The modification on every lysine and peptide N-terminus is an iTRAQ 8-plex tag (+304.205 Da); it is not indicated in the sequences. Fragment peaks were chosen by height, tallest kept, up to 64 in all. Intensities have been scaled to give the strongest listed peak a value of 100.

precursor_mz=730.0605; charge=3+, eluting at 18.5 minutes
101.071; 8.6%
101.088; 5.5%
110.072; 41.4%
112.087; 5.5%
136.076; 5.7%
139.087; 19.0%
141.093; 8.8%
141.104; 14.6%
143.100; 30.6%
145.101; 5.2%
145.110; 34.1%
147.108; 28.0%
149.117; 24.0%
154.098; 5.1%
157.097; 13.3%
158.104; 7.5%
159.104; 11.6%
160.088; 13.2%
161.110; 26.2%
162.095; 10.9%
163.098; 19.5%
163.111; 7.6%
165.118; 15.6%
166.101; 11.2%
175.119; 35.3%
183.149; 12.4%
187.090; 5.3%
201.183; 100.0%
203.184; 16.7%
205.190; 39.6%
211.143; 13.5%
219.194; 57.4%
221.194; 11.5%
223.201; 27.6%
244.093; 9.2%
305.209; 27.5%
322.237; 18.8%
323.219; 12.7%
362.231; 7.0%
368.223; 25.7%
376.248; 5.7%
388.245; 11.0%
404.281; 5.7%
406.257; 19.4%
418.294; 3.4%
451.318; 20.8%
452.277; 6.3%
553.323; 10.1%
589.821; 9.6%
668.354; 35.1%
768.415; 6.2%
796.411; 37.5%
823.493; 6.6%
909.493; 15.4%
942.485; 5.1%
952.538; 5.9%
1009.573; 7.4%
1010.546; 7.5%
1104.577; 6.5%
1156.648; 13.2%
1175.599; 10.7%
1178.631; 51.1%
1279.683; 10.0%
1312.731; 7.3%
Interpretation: TFDQLTPEESKER
Chance of being right: 0.99
Mods: only the fixed ones
Molecular formula: C81[13C]14H154N24[15N]2O32
Monoisotopic mass: 2187.1633 Da
Error: -1.7 ppm
Matched intensity: 24%
Neutral mass: 2187.160 Da
Assigned peaks:
101.071; 8.6% <imm Q>
101.088; 5.5% <none>
110.072; 41.4% <none>
112.087; 5.5% <imm R-NH3>
136.076; 5.7% <none>
139.087; 19.0% <none>
141.093; 8.8% <none>
141.104; 14.6% <none>
143.100; 30.6% <none>
145.101; 5.2% <none>
145.110; 34.1% <none>
147.108; 28.0% <none>
149.117; 24.0% <none>
154.098; 5.1% <none>
157.097; 13.3% <none>
158.104; 7.5% <none>
159.104; 11.6% <none>
160.088; 13.2% <none>
161.110; 26.2% <none>
162.095; 10.9% <none>
163.098; 19.5% <none>
163.111; 7.6% <none>
165.118; 15.6% <none>
166.101; 11.2% <none>
175.119; 35.3% <y1+>
183.149; 12.4% <none>
187.090; 5.3% <none>
201.183; 100.0% <none>
203.184; 16.7% <none>
205.190; 39.6% <none>
211.143; 13.5% <none>
219.194; 57.4% <none>
221.194; 11.5% <none>
223.201; 27.6% <none>
244.093; 9.2% <none>
305.209; 27.5% <none>
322.237; 18.8% <none>
323.219; 12.7% <none>
362.231; 7.0% <none>
368.223; 25.7% <none>
376.248; 5.7% <none>
388.245; 11.0% <none>
404.281; 5.7% <none>
406.257; 19.4% <b1+>
418.294; 3.4% <none>
451.318; 20.8% <none>
452.277; 6.3% <none>
553.323; 10.1% <b2+>
589.821; 9.6% <y7++>
668.354; 35.1% <b3+>
768.415; 6.2% <a4+>
796.411; 37.5% <b4+>
823.493; 6.6% <y4+>
909.493; 15.4% <b5+>
942.485; 5.1% <none>
952.538; 5.9% <y5+>
1009.573; 7.4% <none>
1010.546; 7.5% <b6+>
1104.577; 6.5% <none>
1156.648; 13.2% <none>
1175.599; 10.7% <none>
1178.631; 51.1% <y7+>
1279.683; 10.0% <y8+>
1312.731; 7.3% <none>

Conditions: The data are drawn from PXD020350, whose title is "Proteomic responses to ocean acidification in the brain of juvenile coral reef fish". The sample comes from Acanthochromis polyacanthus. Recorded for this sample: material: whole brain; time: juvenile, 5 weeks old; extract: protein, tryptic peptides, SCX fractionated; mixed channels: control and elevated CO2 (short-term, long-term, inter-generational) for sensitive and tolerant parental phenotypes. The proteins had been digested by trypsin. The instrument was Q Exactive HF.